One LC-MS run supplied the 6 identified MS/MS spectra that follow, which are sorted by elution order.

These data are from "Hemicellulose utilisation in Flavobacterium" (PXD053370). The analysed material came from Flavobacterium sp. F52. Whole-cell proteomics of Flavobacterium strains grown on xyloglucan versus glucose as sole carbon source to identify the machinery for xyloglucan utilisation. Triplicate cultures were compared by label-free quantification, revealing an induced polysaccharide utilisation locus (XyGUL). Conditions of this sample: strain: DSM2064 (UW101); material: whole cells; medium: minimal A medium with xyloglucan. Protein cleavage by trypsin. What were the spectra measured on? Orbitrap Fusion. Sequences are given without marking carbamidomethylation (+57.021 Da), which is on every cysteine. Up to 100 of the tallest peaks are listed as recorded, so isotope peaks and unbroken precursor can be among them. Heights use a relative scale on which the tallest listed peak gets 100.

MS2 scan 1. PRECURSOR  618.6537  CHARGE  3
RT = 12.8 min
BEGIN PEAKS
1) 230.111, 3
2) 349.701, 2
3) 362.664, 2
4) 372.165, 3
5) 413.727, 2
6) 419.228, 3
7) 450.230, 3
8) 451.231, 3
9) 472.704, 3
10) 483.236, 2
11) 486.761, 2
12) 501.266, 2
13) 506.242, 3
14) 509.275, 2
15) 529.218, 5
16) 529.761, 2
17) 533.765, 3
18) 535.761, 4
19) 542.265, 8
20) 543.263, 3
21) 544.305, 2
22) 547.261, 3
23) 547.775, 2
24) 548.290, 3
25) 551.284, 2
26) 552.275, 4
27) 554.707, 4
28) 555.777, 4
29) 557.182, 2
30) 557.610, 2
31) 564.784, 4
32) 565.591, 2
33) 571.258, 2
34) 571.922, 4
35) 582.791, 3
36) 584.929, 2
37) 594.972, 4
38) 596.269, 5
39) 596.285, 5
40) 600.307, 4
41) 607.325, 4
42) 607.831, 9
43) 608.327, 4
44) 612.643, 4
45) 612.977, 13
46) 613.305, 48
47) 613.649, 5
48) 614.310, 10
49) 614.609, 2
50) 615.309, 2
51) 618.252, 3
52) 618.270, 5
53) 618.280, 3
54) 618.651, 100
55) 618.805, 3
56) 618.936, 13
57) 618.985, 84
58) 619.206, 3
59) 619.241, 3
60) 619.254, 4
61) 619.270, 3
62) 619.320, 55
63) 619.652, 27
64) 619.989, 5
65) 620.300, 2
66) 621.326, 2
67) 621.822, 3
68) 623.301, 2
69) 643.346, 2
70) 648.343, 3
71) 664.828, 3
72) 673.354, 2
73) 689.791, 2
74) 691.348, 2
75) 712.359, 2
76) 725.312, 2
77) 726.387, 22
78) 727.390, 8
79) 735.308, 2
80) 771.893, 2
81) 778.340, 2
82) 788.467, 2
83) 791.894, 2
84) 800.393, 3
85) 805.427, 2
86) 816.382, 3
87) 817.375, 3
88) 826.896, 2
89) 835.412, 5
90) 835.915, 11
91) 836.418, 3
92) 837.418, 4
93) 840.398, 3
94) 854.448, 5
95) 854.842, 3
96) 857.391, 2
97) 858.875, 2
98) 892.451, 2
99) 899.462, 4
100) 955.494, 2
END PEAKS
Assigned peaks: {"230.111": "internal-TQ", "450.230": "b8 2+", "509.275": "b5-H2O", "535.761": "y9 2+", "542.265": "y4", "555.777": "b10-H2O 2+", "564.784": "b10 2+", "594.972": "y15 3+", "596.285": "y5-NH3", "612.643": "precursor-H2O 3+", "612.977": "precursor-NH3 3+", "613.305": "y5", "614.310": "y5 M+1", "615.309": "y5 M+2", "618.651": "precursor 3+", "618.985": "precursor 3+ M+1", "621.326": "b11 2+", "712.359": "b13-H2O 2+", "726.387": "y6", "727.390": "y6 M+1", "771.893": "b14 2+", "826.896": "y14-NH3 2+", "835.412": "y14 2+", "837.418": "y7-NH3", "854.448": "y7", "899.462": "b8", "955.494": "y8"}
Candidate: ALADREKDTQIAETHR, probability 99%
Formula: C76H128N26O28

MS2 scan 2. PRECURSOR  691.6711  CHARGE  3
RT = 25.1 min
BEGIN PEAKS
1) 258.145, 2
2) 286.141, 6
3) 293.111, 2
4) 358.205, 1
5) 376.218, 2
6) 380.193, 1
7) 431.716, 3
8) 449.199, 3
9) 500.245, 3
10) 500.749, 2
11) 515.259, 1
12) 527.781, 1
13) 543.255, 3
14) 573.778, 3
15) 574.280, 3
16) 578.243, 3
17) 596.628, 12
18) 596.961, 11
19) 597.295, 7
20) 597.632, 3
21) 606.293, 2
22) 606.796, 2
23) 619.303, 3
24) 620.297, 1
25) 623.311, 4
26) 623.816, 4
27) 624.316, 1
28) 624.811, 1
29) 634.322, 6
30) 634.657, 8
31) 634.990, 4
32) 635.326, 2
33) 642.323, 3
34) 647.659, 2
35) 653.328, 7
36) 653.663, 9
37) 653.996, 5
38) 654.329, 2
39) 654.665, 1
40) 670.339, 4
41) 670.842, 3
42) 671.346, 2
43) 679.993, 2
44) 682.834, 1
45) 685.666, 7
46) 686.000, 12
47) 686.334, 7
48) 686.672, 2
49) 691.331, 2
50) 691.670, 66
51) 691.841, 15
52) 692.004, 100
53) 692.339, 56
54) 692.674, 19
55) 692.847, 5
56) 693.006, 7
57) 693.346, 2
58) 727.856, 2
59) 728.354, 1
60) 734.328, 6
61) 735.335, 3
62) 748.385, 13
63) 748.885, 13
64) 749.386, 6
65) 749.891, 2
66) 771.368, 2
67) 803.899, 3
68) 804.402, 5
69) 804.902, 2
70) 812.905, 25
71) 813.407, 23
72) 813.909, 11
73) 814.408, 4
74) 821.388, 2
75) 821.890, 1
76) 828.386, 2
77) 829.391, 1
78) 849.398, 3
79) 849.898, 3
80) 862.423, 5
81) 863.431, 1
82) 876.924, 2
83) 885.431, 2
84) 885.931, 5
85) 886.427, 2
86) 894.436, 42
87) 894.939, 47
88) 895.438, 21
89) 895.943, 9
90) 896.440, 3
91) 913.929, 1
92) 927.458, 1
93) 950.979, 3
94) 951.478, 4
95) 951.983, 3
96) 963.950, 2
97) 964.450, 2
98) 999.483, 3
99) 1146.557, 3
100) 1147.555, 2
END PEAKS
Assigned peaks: {"258.145": "a3", "286.141": "b3", "293.111": "internal-YE", "358.205": "y3-H2O", "376.218": "y3", "380.193": "internal-ELH", "431.716": "y7 2+", "449.199": "b4", "500.245": "y8 2+", "500.749": "y8 2+ M+1", "543.255": "internal-YELH", "573.778": "y9 2+", "574.280": "y9 2+ M+1", "578.243": "b5", "596.628": "y14 3+", "596.961": "y14 3+ M+1", "597.295": "y14 3+ M+2", "597.632": "y14 3+ M+3", "606.293": "b10 2+", "606.796": "b10 2+ M+1", "619.303": "y5", "623.311": "y10 2+", "623.816": "y10 2+ M+1", "624.316": "y10 2+ M+2", "634.322": "y15 3+", "634.657": "y15 3+ M+1", "634.990": "y15 3+ M+2", "635.326": "y15 3+ M+3", "653.328": "y16 3+", "653.663": "y16 3+ M+1", "653.996": "y16 3+ M+2", "654.329": "y16 3+ M+3", "670.339": "b11 2+", "670.842": "b11 2+ M+1", "671.346": "b11 2+ M+2", "682.834": "y11-H2O 2+", "685.666": "precursor-H2O 3+", "686.000": "precursor-NH3 3+", "686.334": "precursor-NH3 3+ M+1", "686.672": "precursor-NH3 3+ M+2", "691.670": "precursor 3+", "692.004": "precursor 3+ M+1", "692.339": "precursor 3+ M+2", "692.674": "precursor 3+ M+3", "727.856": "b12 2+", "728.354": "b12 2+ M+1", "734.328": "y6", "735.335": "y6 M+1", "748.385": "y12 2+", "748.885": "y12 2+ M+1", "749.386": "y12 2+ M+2", "749.891": "y12 2+ M+3", "803.899": "y13-H2O 2+", "804.402": "y13-H2O 2+ M+1", "804.902": "y13-H2O 2+ M+2", "812.905": "y13 2+", "813.407": "y13 2+ M+1", "813.909": "y13 2+ M+2", "814.408": "y13 2+ M+3", "828.386": "b7", "829.391": "b7 M+1", "849.398": "b14 2+", "849.898": "b14 2+ M+1", "862.423": "y7", "863.431": "y7 M+1", "885.431": "y14-H2O 2+", "885.931": "y14-NH3 2+", "886.427": "y14-NH3 2+ M+1", "894.436": "y14 2+", "894.939": "y14 2+ M+1", "895.438": "y14 2+ M+2", "895.943": "y14 2+ M+3", "927.458": "b8", "950.979": "y15 2+", "951.478": "y15 2+ M+1", "951.983": "y15 2+ M+2", "963.950": "b16 2+", "964.450": "b16 2+ M+1", "999.483": "y8", "1146.557": "y9", "1147.555": "y9 M+1"}
Candidate: DGLYELHVFHKDQDQTK, probability 99%
Formula: C92H137N25O30

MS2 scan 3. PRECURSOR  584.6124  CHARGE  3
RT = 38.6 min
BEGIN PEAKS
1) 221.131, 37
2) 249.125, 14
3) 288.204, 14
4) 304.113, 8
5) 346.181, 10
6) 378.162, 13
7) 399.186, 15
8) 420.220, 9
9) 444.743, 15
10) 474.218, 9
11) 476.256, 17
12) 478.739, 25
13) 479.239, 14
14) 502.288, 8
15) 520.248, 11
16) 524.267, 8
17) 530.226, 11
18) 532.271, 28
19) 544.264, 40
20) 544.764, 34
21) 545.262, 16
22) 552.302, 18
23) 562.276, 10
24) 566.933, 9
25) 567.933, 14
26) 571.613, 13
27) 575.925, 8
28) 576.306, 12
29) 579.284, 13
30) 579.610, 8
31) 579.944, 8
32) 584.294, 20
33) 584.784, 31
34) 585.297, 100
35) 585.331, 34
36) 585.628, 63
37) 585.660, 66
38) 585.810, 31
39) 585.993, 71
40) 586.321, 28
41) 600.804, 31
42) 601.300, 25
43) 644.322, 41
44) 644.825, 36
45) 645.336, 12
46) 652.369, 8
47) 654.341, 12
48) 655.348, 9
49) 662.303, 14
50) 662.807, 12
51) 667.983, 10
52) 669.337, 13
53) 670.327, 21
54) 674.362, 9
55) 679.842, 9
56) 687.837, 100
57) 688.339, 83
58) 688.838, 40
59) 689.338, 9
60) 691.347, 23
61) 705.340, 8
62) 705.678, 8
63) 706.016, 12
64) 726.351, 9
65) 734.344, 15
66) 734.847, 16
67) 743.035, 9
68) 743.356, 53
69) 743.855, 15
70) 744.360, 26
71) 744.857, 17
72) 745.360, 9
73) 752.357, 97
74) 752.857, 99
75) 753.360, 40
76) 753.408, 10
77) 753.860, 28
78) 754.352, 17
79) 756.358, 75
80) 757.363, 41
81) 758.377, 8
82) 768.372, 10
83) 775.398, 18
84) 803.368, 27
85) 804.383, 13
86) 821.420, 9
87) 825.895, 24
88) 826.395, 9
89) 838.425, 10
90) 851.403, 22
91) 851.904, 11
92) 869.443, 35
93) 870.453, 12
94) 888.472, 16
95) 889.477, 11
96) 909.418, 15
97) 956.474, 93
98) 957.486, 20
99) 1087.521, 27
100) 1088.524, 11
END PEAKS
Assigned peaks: {"221.131": "a2", "249.125": "b2", "288.204": "y2", "304.113": "internal-ESS", "378.162": "b3", "478.739": "y8 2+", "479.239": "y8 2+ M+1", "532.271": "y4", "544.264": "y9 2+", "544.764": "y9 2+ M+1", "545.262": "y9 2+ M+2", "600.804": "y10 2+", "601.300": "y10 2+ M+1", "644.322": "y11 2+", "644.825": "y11 2+ M+1", "669.337": "y5", "687.837": "y12 2+", "688.339": "y12 2+ M+1", "688.838": "y12 2+ M+2", "689.338": "y12 2+ M+3", "743.356": "y13-H2O 2+", "743.855": "y13-H2O 2+ M+1", "744.360": "y13-H2O 2+ M+2", "744.857": "y13-H2O 2+ M+3", "752.357": "y13 2+", "752.857": "y13 2+ M+1", "753.360": "y13 2+ M+2", "753.860": "y13 2+ M+3", "756.358": "y6", "757.363": "y6 M+1", "825.895": "y14 2+", "826.395": "y14 2+ M+1", "869.443": "y7", "870.453": "y7 M+1", "956.474": "y8", "1087.521": "y9", "1088.524": "y9 M+1"}
Candidate: TFESSLMSLSHDELR, probability 99%
Formula: C74H118N20O27S

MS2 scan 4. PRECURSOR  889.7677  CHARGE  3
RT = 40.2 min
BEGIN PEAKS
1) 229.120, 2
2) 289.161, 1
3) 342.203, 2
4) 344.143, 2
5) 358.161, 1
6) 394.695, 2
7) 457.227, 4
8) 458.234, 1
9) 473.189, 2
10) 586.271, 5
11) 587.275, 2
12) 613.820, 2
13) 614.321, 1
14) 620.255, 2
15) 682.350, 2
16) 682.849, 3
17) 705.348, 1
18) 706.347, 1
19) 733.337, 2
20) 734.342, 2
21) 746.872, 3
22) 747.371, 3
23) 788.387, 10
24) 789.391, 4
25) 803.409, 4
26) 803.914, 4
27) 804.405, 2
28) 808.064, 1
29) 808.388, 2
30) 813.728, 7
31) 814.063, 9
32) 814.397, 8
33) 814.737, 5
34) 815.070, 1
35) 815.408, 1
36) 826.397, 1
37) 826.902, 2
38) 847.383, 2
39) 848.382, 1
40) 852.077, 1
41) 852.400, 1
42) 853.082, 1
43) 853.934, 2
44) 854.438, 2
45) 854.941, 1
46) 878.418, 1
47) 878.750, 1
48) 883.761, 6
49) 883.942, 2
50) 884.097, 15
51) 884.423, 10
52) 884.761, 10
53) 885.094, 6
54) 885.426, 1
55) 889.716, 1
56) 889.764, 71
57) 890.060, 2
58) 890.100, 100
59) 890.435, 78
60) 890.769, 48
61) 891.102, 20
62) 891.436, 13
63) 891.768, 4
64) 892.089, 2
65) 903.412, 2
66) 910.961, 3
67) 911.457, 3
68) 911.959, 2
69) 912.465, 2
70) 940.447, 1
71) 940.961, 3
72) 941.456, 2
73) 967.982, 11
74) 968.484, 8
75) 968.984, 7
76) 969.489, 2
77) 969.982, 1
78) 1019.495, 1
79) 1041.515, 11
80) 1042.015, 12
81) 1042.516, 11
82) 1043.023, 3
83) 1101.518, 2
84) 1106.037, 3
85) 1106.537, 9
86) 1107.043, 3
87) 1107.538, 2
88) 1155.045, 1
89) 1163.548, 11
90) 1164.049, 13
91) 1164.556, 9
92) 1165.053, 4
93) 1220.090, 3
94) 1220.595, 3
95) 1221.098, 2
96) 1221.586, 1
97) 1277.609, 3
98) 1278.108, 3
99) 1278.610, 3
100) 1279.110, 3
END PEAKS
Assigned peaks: {"229.120": "b2", "289.161": "y2", "342.203": "b3", "344.143": "internal-DID", "358.161": "internal-IDE", "394.695": "y7 2+", "457.227": "b4", "458.234": "b4 M+1", "473.189": "internal-DIDE", "586.271": "b5", "587.275": "b5 M+1", "613.820": "y11 2+", "614.321": "y11 2+ M+1", "682.350": "y12 2+", "682.849": "y12 2+ M+1", "705.348": "a6", "733.337": "b6", "734.342": "b6 M+1", "746.872": "y13 2+", "747.371": "y13 2+ M+1", "788.387": "y7", "789.391": "y7 M+1", "803.409": "y14 2+", "803.914": "y14 2+ M+1", "813.728": "y21 3+", "814.063": "y21 3+ M+1", "814.397": "y21 3+ M+2", "814.737": "y21 3+ M+3", "826.397": "b14 2+", "826.902": "b14 2+ M+1", "847.383": "b7", "848.382": "b7 M+1", "853.934": "y15 2+", "854.438": "y15 2+ M+1", "854.941": "y15 2+ M+2", "883.761": "precursor-H2O 3+", "884.097": "precursor-NH3 3+", "889.764": "precursor 3+", "890.100": "precursor 3+ M+1", "890.435": "precursor 3+ M+2", "890.769": "precursor 3+ M+3", "903.412": "y8", "910.961": "y16 2+", "911.457": "y16 2+ M+1", "911.959": "y16 2+ M+2", "912.465": "y16 2+ M+3", "940.447": "b16 2+", "967.982": "y17 2+", "968.484": "y17 2+ M+1", "968.984": "y17 2+ M+2", "969.489": "y17 2+ M+3", "1041.515": "y18 2+", "1042.015": "y18 2+ M+1", "1042.516": "y18 2+ M+2", "1043.023": "y18 2+ M+3", "1106.037": "y19 2+", "1155.045": "y20-NH3 2+", "1163.548": "y20 2+", "1164.049": "y20 2+ M+1", "1164.556": "y20 2+ M+2", "1165.053": "y20 2+ M+3", "1220.090": "y21 2+", "1220.595": "y21 2+ M+1", "1221.098": "y21 2+ M+2", "1277.609": "y22 2+", "1278.108": "y22 2+ M+1", "1278.610": "y22 2+ M+2", "1279.110": "y22 2+ M+3"}
Candidate: IDIDEFNNTIEHPILDPSVTDNR, probability 99%
Formula: C115H179N31O42

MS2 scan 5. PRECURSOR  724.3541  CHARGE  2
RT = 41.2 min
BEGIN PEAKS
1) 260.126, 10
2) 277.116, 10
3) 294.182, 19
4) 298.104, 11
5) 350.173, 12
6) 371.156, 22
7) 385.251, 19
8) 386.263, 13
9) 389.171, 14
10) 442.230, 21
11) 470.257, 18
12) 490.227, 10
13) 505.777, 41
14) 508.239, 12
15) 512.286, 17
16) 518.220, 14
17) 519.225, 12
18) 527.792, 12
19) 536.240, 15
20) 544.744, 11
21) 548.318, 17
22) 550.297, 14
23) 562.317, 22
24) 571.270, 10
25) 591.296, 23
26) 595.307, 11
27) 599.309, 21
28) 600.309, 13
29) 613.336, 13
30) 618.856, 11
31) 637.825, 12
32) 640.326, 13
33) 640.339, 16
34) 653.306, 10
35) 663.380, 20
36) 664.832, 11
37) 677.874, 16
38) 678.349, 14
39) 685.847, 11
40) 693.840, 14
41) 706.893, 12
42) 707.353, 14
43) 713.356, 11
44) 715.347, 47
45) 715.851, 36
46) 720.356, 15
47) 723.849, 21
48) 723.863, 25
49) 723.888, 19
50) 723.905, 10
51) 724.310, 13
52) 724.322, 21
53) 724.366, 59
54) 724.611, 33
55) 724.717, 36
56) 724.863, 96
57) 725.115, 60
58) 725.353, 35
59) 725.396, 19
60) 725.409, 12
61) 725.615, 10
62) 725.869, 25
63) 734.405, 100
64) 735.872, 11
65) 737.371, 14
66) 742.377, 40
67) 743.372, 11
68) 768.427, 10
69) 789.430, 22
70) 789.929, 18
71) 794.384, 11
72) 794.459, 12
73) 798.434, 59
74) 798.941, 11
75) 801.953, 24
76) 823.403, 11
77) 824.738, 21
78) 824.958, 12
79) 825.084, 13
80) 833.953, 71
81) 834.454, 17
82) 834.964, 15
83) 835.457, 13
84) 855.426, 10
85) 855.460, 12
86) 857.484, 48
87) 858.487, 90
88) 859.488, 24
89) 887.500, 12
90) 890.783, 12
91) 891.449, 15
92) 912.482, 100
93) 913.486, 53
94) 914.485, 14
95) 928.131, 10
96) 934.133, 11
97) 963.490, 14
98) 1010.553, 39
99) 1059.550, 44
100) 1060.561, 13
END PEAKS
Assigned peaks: {"260.126": "b3", "294.182": "y2", "371.156": "b4-H2O", "389.171": "b4", "508.239": "a5", "512.286": "y4", "518.220": "b5-H2O", "536.240": "b5", "613.336": "y5", "664.832": "y12-H2O 2+", "715.347": "precursor-H2O 2+", "715.851": "precursor-H2O 2+ M+1", "742.377": "y6", "855.460": "y7", "912.482": "y8", "913.486": "y8 M+1", "914.485": "y8 M+2", "1059.550": "y9", "1060.561": "y9 M+1"}
Candidate: TGTEFGLETAFFK, probability 99%
Formula: C68H98N14O21

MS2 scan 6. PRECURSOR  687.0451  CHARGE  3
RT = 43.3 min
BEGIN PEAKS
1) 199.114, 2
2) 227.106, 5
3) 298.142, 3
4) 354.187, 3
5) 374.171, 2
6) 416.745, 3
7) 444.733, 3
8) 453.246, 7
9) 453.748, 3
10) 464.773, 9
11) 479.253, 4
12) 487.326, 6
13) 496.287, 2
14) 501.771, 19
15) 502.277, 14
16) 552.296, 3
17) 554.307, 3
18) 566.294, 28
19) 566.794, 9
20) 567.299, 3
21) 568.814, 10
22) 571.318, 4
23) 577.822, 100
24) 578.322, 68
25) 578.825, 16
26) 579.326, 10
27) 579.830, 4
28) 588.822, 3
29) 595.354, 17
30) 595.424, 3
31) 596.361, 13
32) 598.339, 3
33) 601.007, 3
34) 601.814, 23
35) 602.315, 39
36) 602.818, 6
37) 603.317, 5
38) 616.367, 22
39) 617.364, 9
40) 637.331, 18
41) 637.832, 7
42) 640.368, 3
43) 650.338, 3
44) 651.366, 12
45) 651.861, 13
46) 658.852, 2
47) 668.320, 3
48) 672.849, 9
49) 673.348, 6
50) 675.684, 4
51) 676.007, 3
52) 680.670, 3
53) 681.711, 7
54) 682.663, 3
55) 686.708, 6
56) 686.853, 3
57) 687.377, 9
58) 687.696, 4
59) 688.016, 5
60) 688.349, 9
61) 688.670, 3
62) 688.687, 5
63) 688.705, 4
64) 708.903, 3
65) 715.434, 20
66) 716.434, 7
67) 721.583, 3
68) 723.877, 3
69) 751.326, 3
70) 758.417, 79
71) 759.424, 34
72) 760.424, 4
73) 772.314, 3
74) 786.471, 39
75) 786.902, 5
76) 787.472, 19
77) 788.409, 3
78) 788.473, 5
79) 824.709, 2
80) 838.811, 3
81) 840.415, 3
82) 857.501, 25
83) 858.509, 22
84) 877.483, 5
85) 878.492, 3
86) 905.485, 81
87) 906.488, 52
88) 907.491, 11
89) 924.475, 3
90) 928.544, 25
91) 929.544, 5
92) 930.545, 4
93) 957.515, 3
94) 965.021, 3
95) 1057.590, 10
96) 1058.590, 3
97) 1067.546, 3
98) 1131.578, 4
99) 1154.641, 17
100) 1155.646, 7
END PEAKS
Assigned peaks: {"374.171": "internal-FPE", "444.733": "b7-NH3 2+", "453.246": "b7 2+", "453.748": "b7 2+ M+1", "464.773": "y9 2+", "487.326": "y4", "496.287": "b4", "501.771": "b8 2+", "502.277": "b8 2+ M+1", "566.294": "b9 2+", "566.794": "b9 2+ M+1", "567.299": "b9 2+ M+2", "568.814": "y11-H2O 2+", "577.822": "y11 2+", "578.322": "y11 2+ M+1", "578.825": "y11 2+ M+2", "579.326": "y11 2+ M+3", "595.354": "b5", "596.361": "b5 M+1", "601.814": "b10 2+", "602.315": "internal-PIEVY", "603.317": "internal-PIEVY M+1", "616.367": "y5", "637.331": "b11 2+", "637.832": "b11 2+ M+1", "672.849": "b12 2+", "673.348": "b12 2+ M+1", "715.434": "y6", "716.434": "y6 M+1", "723.877": "y13-H2O 2+", "758.417": "b6", "759.424": "b6 M+1", "760.424": "b6 M+2", "786.471": "y7", "786.902": "b14 2+", "787.472": "y7 M+1", "788.473": "y7 M+2", "857.501": "y8", "858.509": "y8 M+1", "905.485": "b7", "906.488": "b7 M+1", "907.491": "b7 M+2", "928.544": "y9", "929.544": "y9 M+1", "930.545": "y9 M+2", "1057.590": "y10", "1058.590": "y10 M+1", "1131.578": "b9", "1154.641": "y11", "1155.646": "y11 M+1"}
Candidate: RPIEVYFPEAAAVENLLK, probability 99%
Formula: C96H151N23O27